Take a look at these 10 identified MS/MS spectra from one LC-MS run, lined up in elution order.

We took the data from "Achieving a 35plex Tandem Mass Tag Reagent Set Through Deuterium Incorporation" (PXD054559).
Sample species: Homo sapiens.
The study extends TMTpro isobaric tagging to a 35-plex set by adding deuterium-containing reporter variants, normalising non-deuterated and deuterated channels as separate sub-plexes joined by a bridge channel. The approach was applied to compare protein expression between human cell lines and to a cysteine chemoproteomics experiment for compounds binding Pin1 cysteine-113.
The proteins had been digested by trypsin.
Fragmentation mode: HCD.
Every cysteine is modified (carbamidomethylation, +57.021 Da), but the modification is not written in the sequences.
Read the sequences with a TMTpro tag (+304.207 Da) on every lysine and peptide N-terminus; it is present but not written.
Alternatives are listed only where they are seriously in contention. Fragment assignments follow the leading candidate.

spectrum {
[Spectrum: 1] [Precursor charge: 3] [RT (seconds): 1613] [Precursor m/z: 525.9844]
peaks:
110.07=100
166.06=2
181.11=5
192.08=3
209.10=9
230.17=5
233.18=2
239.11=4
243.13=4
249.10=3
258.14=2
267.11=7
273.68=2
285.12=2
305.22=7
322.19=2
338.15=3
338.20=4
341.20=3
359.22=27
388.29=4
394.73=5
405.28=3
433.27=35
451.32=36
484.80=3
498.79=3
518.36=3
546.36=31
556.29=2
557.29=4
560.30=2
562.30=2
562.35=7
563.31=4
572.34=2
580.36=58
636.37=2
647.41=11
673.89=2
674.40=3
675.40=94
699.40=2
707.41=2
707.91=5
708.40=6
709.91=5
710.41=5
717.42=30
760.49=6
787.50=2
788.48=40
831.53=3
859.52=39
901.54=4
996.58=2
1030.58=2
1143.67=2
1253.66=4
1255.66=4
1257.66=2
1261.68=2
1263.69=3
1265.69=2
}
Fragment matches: 110.07 is imm. H, 181.11 is int(AH-CO), 209.10 is int(AH), 239.11 is int(HE-CO), 243.13 is int(LE), 249.10 is int(HE-H2O), 267.11 is int(HE), 305.22 is tag ion, 322.19 is int(IAH), 338.15 is int(AHE), 359.22 is y_3++, 394.73 is y_4++, 405.28 is a_1, 433.27 is b_1, 451.32 is y_1, 498.79 is b_6++, 518.36 is a_2, 546.36 is b_2, 562.35 is y_2-H2O, 563.31 is b_7++, 572.34 is y_7++, 580.36 is y_2, 647.41 is a_3, 675.40 is b_3, 717.42 is y_3, 760.49 is a_4, 788.48 is b_4, 831.53 is a_5, 859.52 is b_5, 901.54 is y_5, 996.58 is b_6, 1030.58 is y_6, 1143.67 is y_7
Top hit: QLEIAHEK 99%
Theoretical neutral mass: 1574.9277 Da
Mass error: +2.3 ppm
Matched intensity: 87%
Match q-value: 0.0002

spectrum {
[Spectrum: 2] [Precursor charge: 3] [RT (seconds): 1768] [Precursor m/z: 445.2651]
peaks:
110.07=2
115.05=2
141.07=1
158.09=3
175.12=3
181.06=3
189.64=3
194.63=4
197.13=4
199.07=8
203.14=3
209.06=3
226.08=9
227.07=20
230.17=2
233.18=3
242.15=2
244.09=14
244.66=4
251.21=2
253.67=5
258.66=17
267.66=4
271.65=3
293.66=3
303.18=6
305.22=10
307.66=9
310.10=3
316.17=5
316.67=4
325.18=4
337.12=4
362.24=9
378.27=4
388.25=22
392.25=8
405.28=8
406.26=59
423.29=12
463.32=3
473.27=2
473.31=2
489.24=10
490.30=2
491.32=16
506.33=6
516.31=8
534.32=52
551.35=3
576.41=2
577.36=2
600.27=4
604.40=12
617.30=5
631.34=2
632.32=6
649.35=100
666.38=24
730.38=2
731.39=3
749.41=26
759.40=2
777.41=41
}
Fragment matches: 158.09 is y_1-NH3, 175.12 is y_1, 303.18 is y_3, 305.22 is tag ion, 392.25 is b_1, 463.32 is a_2, 473.31 is b_2-H2O, 489.24 is y_5, 491.32 is b_2, 576.41 is a_3, 600.27 is y_6-NH3, 604.40 is b_3, 617.30 is y_6, 730.38 is y_7
Top hit: SVLLQGEAGR 90%
Theoretical neutral mass: 1332.7686 Da
Mass error: +3.6 ppm
Matched intensity: 13%
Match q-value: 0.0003

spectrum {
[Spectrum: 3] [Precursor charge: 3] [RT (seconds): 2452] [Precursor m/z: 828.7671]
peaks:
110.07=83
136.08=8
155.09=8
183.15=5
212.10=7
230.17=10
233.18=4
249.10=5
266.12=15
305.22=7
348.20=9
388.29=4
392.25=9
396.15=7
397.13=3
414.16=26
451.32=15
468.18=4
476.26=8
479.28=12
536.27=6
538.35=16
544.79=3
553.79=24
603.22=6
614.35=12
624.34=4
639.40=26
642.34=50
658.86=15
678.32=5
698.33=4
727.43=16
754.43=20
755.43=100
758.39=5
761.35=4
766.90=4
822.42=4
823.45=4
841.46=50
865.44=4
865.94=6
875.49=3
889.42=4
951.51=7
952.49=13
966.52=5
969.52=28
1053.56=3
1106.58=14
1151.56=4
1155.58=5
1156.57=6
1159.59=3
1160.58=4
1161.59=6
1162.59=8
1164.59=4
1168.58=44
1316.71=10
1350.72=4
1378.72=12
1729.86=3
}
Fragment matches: 110.07 is imm. H, 136.08 is imm. Y, 212.10 is int(PN), 266.12 is int(HQ), 305.22 is tag ion, 348.20 is int(PLH), 392.25 is b_1, 414.16 is int(PNSD), 451.32 is y_1, 468.18 is int(HQSD), 476.26 is y_6-H2O++, 479.28 is b_2, 538.35 is y_2, 544.79 is y_7-H2O++, 553.79 is y_7++, 614.35 is a_3, 639.40 is y_3, 642.34 is b_3, 658.86 is y_9++, 678.32 is int(PLHQSD), 727.43 is a_4, 754.43 is y_4, 755.43 is b_4, 758.39 is b_11++, 822.42 is b_12++, 823.45 is y_5-H2O, 841.46 is y_5, 865.44 is y_13++, 865.94 is b_13++, 951.51 is y_6-H2O, 952.49 is y_6-NH3, 966.52 is b_6, 969.52 is y_6, 1053.56 is b_7, 1106.58 is y_7, 1151.56 is b_8-NH3, 1168.58 is b_8, 1316.71 is y_9, 1350.72 is a_10, 1378.72 is b_10, 1729.86 is y_13
Top hit: SSYLPNSDPLHQSDTSK 99%
Theoretical neutral mass: 2483.2789 Da
Mass error: +0.2 ppm
Matched intensity: 86%
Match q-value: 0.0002

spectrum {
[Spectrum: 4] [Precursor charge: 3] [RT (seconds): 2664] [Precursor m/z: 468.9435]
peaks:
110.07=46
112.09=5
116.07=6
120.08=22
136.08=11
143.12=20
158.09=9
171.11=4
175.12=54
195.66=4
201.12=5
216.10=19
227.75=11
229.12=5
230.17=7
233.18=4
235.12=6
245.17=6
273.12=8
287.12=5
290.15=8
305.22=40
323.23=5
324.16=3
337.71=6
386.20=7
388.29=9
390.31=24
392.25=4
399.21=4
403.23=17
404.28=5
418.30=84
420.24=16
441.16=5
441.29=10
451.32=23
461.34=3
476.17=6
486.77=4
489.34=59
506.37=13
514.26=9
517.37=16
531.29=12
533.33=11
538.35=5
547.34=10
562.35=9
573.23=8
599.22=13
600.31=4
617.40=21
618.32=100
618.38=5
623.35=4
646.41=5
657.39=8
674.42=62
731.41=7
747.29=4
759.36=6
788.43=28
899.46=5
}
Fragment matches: 112.09 is imm. R-NH3, 143.12 is int(GI-CO), 158.09 is y_1-NH3, 171.11 is int(GI), 175.12 is y_1, 201.12 is int(IS), 216.10 is int(SQ), 229.12 is int(LD), 273.12 is y_2-NH3, 290.15 is y_2, 305.22 is tag ion, 386.20 is y_3-NH3, 390.31 is a_1, 403.23 is y_3, 418.30 is b_1, 461.34 is a_2, 489.34 is b_2, 514.26 is y_4-NH3, 531.29 is y_4, 600.31 is y_5-H2O, 617.40 is b_3, 618.32 is y_5, 657.39 is b_4-NH3, 674.42 is b_4, 731.41 is y_6, 788.43 is y_7, 899.46 is y_8-NH3
Top hit: LAQGISQLDR 99%
Theoretical neutral mass: 1403.8057 Da
Mass error: +2.1 ppm
Matched intensity: 65%
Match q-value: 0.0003

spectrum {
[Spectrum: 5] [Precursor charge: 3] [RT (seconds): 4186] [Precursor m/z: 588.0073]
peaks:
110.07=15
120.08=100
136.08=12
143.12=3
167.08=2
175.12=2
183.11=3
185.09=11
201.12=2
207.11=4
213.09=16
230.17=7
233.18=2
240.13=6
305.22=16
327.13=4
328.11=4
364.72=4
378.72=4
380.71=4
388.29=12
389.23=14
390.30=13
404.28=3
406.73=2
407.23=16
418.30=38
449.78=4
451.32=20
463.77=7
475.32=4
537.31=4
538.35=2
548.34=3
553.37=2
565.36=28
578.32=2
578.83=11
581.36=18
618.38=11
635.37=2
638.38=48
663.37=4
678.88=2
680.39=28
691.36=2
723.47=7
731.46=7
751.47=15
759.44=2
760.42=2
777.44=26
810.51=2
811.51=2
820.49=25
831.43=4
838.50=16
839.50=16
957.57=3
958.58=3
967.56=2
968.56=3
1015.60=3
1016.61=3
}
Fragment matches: 120.08 is imm. F, 136.08 is imm. Y, 183.11 is int(IS-H2O), 185.09 is int(PD-CO), 201.12 is int(IS), 213.09 is int(PD), 305.22 is tag ion, 327.13 is int(PDN), 380.71 is y_4-NH3++, 389.23 is y_4++, 390.30 is a_1, 418.30 is b_1, 451.32 is y_1, 548.34 is y_2-NH3, 553.37 is a_2, 565.36 is y_2, 581.36 is b_2, 638.38 is b_3, 663.37 is y_3-NH3, 680.39 is y_3, 723.47 is a_4, 751.47 is b_4, 759.44 is y_4-H2O, 760.42 is y_4-NH3, 777.44 is y_4, 810.51 is a_5, 820.49 is b_5-H2O, 838.50 is b_5, 839.50 is b_5 M+1, 967.56 is b_6-H2O
Top hit: IYGISFPDNK 99%
Theoretical neutral mass: 1760.9958 Da
Mass error: +2.4 ppm
Matched intensity: 75%
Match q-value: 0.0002

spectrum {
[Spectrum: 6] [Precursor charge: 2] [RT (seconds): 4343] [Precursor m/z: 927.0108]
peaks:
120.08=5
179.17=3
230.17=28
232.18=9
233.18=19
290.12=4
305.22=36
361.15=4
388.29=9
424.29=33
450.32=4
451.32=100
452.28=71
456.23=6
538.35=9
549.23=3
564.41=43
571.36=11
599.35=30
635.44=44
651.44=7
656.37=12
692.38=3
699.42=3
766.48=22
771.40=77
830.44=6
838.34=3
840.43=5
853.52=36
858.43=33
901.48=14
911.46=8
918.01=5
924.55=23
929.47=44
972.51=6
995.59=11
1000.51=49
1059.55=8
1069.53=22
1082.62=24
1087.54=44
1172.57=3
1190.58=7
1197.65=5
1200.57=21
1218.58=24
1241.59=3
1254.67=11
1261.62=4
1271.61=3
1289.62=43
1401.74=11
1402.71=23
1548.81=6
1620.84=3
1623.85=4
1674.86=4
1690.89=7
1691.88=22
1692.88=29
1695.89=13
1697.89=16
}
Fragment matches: 120.08 is imm. F, 290.12 is int(ASM), 305.22 is tag ion, 361.15 is int(AASM), 424.29 is a_1, 451.32 is y_1, 452.28 is b_1, 564.41 is y_2, 571.36 is a_2, 599.35 is b_2, 635.44 is y_3, 656.37 is b_3, 766.48 is y_4, 771.40 is b_4, 830.44 is a_5, 840.43 is b_5-H2O, 853.52 is y_5, 858.43 is b_5, 901.48 is a_6, 911.46 is b_6-H2O, 918.01 is prec-H2O++, 924.55 is y_6, 929.47 is b_6, 972.51 is a_7, 995.59 is y_7, 1000.51 is b_7, 1059.55 is a_8, 1069.53 is b_8-H2O, 1082.62 is y_8, 1087.54 is b_8, 1190.58 is a_9, 1197.65 is y_9, 1200.57 is b_9-H2O, 1218.58 is b_9, 1254.67 is y_10, 1261.62 is a_10, 1271.61 is b_10-H2O, 1289.62 is b_10, 1401.74 is y_11, 1402.71 is b_11
Top hit: FFGDSAASMAIK 99%
Theoretical neutral mass: 1852.0050 Da
Mass error: +1.1 ppm
Matched intensity: 82%
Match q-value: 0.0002

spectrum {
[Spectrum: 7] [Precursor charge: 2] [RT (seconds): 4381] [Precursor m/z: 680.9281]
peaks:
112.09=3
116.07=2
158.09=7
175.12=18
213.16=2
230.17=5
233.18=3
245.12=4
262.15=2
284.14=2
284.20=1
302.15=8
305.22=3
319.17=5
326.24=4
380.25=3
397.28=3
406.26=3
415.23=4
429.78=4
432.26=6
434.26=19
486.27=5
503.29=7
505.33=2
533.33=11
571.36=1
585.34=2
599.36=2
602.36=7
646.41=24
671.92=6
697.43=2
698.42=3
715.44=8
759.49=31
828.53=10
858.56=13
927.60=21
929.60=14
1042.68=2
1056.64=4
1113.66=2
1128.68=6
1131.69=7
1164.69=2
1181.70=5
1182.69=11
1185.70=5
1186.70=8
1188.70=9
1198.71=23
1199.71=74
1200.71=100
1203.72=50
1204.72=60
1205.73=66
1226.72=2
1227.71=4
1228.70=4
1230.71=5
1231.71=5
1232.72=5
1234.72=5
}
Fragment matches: 112.09 is imm. R-NH3, 158.09 is y_1-NH3, 175.12 is y_1, 245.12 is y_2-NH3, 262.15 is y_2, 284.20 is int(LVA), 302.15 is y_3-NH3, 305.22 is tag ion, 319.17 is y_3, 326.24 is int(VLL), 397.28 is int(LLVA), 406.26 is a_1, 415.23 is y_4-NH3, 432.26 is y_4, 434.26 is b_1, 486.27 is y_5-NH3, 503.29 is y_5, 505.33 is a_2, 533.33 is b_2, 585.34 is y_6-NH3, 602.36 is y_6, 646.41 is b_3, 671.92 is prec-H2O++, 697.43 is y_7-H2O, 698.42 is y_7-NH3, 715.44 is y_7, 759.49 is b_4, 828.53 is y_8, 858.56 is b_5, 927.60 is y_9, 929.60 is b_6, 1042.68 is b_7
Top hit: EVLLVALGSR 99%
Theoretical neutral mass: 1359.8410 Da
Mass error: +0.4 ppm
Matched intensity: 35%
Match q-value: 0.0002

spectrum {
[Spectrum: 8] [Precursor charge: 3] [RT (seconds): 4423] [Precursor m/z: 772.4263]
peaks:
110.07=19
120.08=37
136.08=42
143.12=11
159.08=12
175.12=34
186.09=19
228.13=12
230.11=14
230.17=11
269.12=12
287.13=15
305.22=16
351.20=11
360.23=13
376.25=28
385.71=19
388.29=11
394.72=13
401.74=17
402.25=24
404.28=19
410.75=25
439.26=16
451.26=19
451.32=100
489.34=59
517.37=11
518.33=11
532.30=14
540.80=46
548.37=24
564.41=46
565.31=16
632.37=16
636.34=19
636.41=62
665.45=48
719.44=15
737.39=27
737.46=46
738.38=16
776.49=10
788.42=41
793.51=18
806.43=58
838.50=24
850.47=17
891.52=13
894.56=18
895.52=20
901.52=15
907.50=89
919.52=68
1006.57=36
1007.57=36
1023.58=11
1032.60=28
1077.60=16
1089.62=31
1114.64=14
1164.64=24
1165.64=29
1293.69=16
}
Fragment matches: 120.08 is imm. F, 136.08 is imm. Y, 175.12 is y_1, 228.13 is int(AVG), 230.11 is int(ASA), 269.12 is int(TGQ-H2O), 287.13 is int(TGQ), 305.22 is tag ion, 376.25 is b_1, 402.25 is y_3, 489.34 is b_2, 565.31 is y_4, 636.34 is y_5, 636.41 is b_3, 719.44 is b_4-H2O, 737.39 is y_6, 737.46 is b_4, 838.50 is b_5, 850.47 is y_7, 895.52 is b_6, 907.50 is y_8, 1006.57 is y_9, 1007.57 is y_9 M+1, 1023.58 is b_7, 1077.60 is y_10, 1164.64 is y_11, 1165.64 is y_11 M+1
Top hit: AIFTTGQGASAVGLTAYVQR 99%
Theoretical neutral mass: 2314.2606 Da
Mass error: -1.5 ppm
Matched intensity: 47%
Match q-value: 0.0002

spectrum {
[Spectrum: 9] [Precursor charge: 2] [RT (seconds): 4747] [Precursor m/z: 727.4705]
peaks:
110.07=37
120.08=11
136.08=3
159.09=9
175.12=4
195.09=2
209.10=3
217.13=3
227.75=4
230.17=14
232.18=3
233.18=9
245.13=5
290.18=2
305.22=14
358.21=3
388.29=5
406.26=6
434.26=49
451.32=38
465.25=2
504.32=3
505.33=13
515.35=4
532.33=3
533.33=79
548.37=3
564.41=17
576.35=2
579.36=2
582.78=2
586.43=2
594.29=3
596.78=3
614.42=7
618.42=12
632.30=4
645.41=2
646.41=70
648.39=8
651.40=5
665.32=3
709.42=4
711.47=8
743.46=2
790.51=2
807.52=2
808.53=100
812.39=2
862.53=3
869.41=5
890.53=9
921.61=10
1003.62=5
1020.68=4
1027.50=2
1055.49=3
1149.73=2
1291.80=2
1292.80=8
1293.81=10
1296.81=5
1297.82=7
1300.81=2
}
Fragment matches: 120.08 is imm. F, 217.13 is int(PF-CO), 245.13 is int(PF), 305.22 is tag ion, 358.21 is int(IPF), 406.26 is a_1, 434.26 is b_1, 451.32 is y_1, 505.33 is a_2, 533.33 is b_2, 564.41 is y_2, 618.42 is a_3, 646.41 is b_3, 711.47 is y_3, 743.46 is b_4, 790.51 is y_4-H2O, 808.53 is y_4, 862.53 is a_5, 890.53 is b_5, 921.61 is y_5, 1003.62 is b_6, 1020.68 is y_6
Top hit: EVIPFLK 99%
Theoretical neutral mass: 1452.9201 Da
Mass error: +4.3 ppm
Matched intensity: 69%
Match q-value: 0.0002

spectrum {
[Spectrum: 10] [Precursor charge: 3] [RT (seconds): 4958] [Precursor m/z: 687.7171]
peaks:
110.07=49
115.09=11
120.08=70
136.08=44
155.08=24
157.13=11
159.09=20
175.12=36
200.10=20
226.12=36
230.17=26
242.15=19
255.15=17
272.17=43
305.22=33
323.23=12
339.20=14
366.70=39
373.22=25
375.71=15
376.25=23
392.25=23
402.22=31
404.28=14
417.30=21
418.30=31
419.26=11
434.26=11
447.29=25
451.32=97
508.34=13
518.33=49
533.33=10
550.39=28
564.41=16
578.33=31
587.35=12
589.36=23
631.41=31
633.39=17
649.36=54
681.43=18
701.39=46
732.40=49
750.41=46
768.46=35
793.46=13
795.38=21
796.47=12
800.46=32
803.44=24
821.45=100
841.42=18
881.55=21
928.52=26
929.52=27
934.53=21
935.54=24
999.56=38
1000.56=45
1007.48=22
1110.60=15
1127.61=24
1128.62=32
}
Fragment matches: 159.09 is imm. W, 175.12 is y_1, 255.15 is y_2-NH3, 272.17 is y_2, 305.22 is tag ion, 373.22 is y_3, 392.25 is b_1, 578.33 is b_2, 587.35 is y_5, 649.36 is b_3, 701.39 is y_6, 732.40 is b_4-H2O, 750.41 is b_4, 793.46 is a_5, 800.46 is y_7, 803.44 is b_5-H2O, 821.45 is b_5, 928.52 is y_8, 929.52 is y_8 M+1, 934.53 is b_6, 935.54 is b_6 M+1, 999.56 is y_9, 1000.56 is y_9 M+1, 1110.60 is y_10-NH3, 1127.61 is y_10, 1128.62 is y_10 M+1
Top hit: SWATAIQAQVNTLTPR 99%
Theoretical neutral mass: 2060.1339 Da
Mass error: -2.2 ppm
Matched intensity: 46%
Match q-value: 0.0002